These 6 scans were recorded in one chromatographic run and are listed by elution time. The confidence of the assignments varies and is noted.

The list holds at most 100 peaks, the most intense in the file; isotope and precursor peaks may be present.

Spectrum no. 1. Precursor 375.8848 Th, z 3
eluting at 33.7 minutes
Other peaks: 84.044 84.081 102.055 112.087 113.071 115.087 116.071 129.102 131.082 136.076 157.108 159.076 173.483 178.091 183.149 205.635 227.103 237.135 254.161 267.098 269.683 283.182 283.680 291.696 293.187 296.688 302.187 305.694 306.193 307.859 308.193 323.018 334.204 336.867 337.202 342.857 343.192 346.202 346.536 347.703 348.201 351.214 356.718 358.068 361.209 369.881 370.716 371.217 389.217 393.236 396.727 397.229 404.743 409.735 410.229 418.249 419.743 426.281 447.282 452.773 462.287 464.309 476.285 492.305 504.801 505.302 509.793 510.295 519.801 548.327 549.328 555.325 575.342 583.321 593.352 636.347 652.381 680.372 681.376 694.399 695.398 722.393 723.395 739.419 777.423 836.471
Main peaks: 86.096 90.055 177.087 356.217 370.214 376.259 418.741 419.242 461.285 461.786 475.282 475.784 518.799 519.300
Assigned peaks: 475.282 -> b8^2, 418.741 -> b7^2, 177.087 -> y2, 475.784 -> b8^2+i, 518.799 -> b9^2, 370.214 -> b6^2, 90.055 -> y1, 519.300 -> b9^2+i, 86.096 -> imm. L/I, 419.242 -> b7^2+i, 509.793 -> b9-H2O^2, 370.716 -> b6^2+i, 476.285 -> b8^2+2i, 722.393 -> b6-NH3, 205.635 -> b3^2, 159.076 -> y2-H2O, 680.372 -> PRVTEP internal, 369.881 -> precursor-H2O^3, 519.801 -> b9^2+2i, 227.103 -> EP internal, 510.295 -> b9-H2O^2+i, 84.044 -> imm. E-H2O, 254.161 -> b2, 102.055 -> imm. E, 419.743 -> b7^2+2i, 305.694 -> b5^2, 393.236 -> b3-NH3, 237.135 -> b2-NH3, 296.688 -> b5-H2O^2, 492.305 -> b4-NH3, 112.087 -> imm. R-NH3, 593.352 -> b5-NH3, 361.209 -> b6-H2O^2, 178.091 -> y2+i, 410.229 -> b7-NH3^2, 723.395 -> b6-NH3+i, 409.735 -> b7-H2O^2, 306.193 -> b5^2+i, 681.376 -> PRVTEP internal+i, 371.217 -> b6^2+2i, 583.321 -> PRVTE internal, 836.471 -> b7, 739.419 -> b6
Best hit: RPRVTEPISA (prob. 95%)

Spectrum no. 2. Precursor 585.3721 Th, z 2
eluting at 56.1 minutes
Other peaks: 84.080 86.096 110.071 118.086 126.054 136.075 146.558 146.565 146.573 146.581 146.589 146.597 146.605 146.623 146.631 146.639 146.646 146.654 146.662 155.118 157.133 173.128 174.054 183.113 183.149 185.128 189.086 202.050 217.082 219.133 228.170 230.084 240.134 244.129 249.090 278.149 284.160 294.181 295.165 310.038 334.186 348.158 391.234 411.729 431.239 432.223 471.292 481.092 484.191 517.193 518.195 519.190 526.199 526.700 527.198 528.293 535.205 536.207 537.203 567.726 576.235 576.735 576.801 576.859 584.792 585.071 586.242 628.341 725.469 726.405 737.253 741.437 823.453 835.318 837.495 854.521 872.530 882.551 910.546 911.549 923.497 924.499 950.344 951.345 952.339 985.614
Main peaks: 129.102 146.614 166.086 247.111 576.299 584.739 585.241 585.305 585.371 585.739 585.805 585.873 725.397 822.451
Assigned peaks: 585.371 -> precursor^2, 585.873 -> precursor^2+i, 84.080 -> imm. K-NH3, 910.546 -> b9, 86.096 -> imm. L/I, 157.133 -> a2, 882.551 -> a9, 854.521 -> y8-H2O, 985.614 -> y9, 185.128 -> b2, 576.859 -> precursor-NH3^2, 911.549 -> b9+i, 872.530 -> y8, 725.469 -> b7
Best hit: ALLGRITGQKL (prob. 35%); else something else (prob. 65%)

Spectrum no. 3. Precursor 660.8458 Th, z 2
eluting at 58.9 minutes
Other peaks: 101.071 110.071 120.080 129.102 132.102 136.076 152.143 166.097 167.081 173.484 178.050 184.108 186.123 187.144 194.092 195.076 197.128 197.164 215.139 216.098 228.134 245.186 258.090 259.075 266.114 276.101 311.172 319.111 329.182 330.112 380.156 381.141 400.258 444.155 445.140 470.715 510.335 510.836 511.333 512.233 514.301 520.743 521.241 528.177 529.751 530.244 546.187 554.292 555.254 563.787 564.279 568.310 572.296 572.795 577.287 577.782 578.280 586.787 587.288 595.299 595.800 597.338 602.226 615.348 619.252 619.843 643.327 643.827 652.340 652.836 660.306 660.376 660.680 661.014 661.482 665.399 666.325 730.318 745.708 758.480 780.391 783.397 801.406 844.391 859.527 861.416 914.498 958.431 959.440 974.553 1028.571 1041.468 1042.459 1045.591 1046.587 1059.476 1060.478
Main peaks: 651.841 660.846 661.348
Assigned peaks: 660.846 -> precursor^2, 661.348 -> precursor^2+i, 651.841 -> precursor-H2O^2, 652.340 -> precursor-H2O^2+i, 259.075 -> b2-NH3, 595.299 -> b11^2, 1059.476 -> b10-NH3, 1045.591 -> y10, 530.244 -> b10-NH3^2, 586.787 -> b11-NH3^2, 958.431 -> b9-NH3, 187.144 -> TL-CO internal, 546.187 -> b5-NH3, 245.186 -> y2, 215.139 -> TL internal, 330.112 -> b3-NH3, 529.751 -> b10-H2O^2, 859.527 -> y8, 1060.478 -> b10-NH3+i, 186.123 -> GK internal, 758.480 -> y7, 276.101 -> b2, 602.226 -> b6-H2O, 444.155 -> b4-H2O, 132.102 -> y1, 445.140 -> b4-NH3, 216.098 -> NT internal, 311.172 -> LNT-H2O internal, 514.301 -> y10-H2O^2, 595.800 -> b11^2+i, 329.182 -> LNT internal, 258.090 -> b2-H2O, 844.391 -> b8-NH3, 587.288 -> b11-NH3^2+i, 974.553 -> y9, 228.134 -> LN internal, 652.836 -> precursor-H2O^2+2i, 197.128 -> TL-H2O internal, 1046.587 -> y10+i, 101.071 -> a1, 400.258 -> TGKL internal, 959.440 -> b9-NH3+i, 730.318 -> b7-H2O, 1028.571 -> y10-NH3, 861.416 -> b8
Best hit: QM[+15.9949]ADTGKLNTLL (prob. 99%)

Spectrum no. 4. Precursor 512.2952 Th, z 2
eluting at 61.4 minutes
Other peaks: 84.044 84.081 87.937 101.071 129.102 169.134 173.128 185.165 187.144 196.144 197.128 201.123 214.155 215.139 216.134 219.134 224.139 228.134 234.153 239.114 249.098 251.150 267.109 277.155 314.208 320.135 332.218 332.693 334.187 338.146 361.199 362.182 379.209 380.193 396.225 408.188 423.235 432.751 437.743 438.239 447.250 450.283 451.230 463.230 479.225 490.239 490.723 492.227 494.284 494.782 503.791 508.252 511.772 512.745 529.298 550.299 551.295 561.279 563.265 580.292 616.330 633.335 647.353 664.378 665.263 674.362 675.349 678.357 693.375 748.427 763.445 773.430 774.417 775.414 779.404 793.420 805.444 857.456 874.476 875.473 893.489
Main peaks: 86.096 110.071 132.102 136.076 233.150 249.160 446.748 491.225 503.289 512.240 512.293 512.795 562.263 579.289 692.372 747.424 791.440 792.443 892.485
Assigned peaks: 233.150 -> y2, 791.440 -> b7, 512.293 -> precursor^2, 86.096 -> imm. L/I, 692.372 -> b6, 132.102 -> y1, 512.795 -> precursor^2+i, 446.748 -> b8^2, 579.289 -> b5, 792.443 -> b7+i, 892.485 -> b8, 503.289 -> precursor-H2O^2, 110.071 -> imm. H, 562.263 -> b5-NH3, 491.225 -> b4-NH3, 437.743 -> b8-H2O^2, 561.279 -> b5-H2O, 267.109 -> HE internal, 693.375 -> b6+i, 503.791 -> precursor-H2O^2+i, 201.123 -> VT internal, 320.135 -> HEA-H2O internal, 874.476 -> b8-H2O, 362.182 -> b3-NH3, 379.209 -> b3, 447.250 -> b8^2+i, 893.489 -> b8+i, 675.349 -> b6-NH3, 215.139 -> y2-H2O, 674.362 -> b6-H2O, 508.252 -> b4, 338.146 -> HEA internal, 451.230 -> LHEA internal, 173.128 -> VT-CO internal, 438.239 -> b8-NH3^2, 774.417 -> b7-NH3, 332.218 -> y3, 361.199 -> b3-H2O, 773.430 -> b7-H2O, 490.239 -> b4-H2O, 664.378 -> a6, 580.292 -> b5+i, 396.225 -> b7^2, 234.153 -> y2+i, 551.295 -> a5, 875.473 -> b8-H2O+i, 763.445 -> a7, 563.265 -> b5-NH3+i, 249.098 -> HE-H2O internal, 84.044 -> imm. E-H2O, 101.071 -> a1, 224.139 -> b2-H2O, 380.193 -> LHE internal, 314.208 -> y3-H2O, 775.414 -> b7-NH3+i, 214.155 -> a2, 251.150 -> LH internal, 239.114 -> HE-CO internal, 492.227 -> b4-NH3+i
Best hit: QLHEAIVTL (prob. 98%)

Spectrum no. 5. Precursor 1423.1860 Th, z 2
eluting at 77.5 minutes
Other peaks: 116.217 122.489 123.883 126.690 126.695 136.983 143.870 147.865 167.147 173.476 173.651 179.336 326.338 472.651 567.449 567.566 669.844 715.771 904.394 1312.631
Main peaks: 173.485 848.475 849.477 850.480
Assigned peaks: nothing assigned
Best hit: no confident match

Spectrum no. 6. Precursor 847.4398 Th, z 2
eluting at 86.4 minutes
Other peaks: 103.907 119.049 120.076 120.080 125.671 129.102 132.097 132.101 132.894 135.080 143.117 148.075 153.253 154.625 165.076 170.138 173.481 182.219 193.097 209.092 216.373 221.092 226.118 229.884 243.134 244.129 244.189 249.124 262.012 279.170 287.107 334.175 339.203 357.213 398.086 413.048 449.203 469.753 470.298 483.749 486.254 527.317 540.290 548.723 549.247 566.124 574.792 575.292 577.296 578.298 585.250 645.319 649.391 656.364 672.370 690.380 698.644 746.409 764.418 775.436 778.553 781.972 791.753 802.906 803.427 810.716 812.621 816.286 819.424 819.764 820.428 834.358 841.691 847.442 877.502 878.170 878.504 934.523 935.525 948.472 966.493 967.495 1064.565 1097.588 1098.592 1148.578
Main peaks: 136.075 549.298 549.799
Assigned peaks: nothing assigned
Best hit: unidentified

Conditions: In terms of species, the sample is from Homo sapiens. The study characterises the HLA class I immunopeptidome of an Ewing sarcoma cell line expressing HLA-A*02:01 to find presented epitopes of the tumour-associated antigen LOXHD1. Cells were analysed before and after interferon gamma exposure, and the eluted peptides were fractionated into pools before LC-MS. Recorded for this sample: run type: fraction series; strain: SK-N-MC expressing HLA-A*02:01; material: cells; health: Ewing sarcoma; treatment: interferon gamma; dose: 100 IU/mL; time: 24 h; extract: HLA class I peptides (bb7.2 immunoprecipitation); fraction: 2. Sample preparation did not include digestion with a protease. Acquisition details: instrument Orbitrap Fusion, fragmentation HCD.